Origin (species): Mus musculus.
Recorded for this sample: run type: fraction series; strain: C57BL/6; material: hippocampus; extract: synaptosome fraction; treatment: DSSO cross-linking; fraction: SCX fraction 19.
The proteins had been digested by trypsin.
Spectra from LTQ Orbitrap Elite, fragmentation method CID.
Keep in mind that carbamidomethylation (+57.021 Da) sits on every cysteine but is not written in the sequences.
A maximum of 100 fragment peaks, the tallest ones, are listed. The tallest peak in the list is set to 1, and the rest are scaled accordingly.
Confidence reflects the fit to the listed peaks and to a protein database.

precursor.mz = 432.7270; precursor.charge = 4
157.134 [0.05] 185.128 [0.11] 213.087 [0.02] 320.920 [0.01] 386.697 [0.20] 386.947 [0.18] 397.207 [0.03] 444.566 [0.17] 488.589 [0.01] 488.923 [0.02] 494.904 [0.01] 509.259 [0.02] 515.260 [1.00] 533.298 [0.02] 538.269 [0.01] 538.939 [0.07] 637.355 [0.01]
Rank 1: unassigned
Neutral mass: 1726.879 Da